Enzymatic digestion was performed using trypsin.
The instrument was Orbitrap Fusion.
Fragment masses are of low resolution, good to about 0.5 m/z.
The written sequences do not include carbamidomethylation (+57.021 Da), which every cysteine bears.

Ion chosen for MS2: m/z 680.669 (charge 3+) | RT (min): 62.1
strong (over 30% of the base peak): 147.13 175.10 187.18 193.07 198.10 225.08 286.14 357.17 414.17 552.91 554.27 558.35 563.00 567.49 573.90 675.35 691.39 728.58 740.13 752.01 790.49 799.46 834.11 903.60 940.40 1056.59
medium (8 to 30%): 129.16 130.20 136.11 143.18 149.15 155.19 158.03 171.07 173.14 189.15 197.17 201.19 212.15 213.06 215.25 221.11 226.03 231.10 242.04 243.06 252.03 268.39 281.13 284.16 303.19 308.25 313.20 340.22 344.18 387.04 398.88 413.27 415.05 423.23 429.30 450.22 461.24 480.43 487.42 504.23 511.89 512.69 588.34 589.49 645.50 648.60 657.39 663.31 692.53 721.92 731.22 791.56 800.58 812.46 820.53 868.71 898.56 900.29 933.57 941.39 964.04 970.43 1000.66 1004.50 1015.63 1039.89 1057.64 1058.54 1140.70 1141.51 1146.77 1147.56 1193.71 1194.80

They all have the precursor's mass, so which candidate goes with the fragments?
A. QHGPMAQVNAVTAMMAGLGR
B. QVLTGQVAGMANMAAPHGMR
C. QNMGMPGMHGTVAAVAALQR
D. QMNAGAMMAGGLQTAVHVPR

Chosen: C (QNMGMPGMHGTVAAVAALQR).

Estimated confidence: 99%
Marked peaks:
175.10 y_1
303.19 y_2
487.42 y_4
558.35 y_5
657.39 y_6
728.58 y_7
799.46 y_8
898.56 y_9
1056.59 y_11
1193.71 y_12
663.31 y_13²⁺
691.39 y_14²⁺
740.13 y_15²⁺
834.11 y_17²⁺
933.57 b_19²⁺
158.03 y_1-NH3
225.08 b_2-H2O
414.17 b_4-NH3
415.05 b_4-NH3 13C
800.58 y_8 13C
1057.64 y_11 13C
1194.80 y_12 13C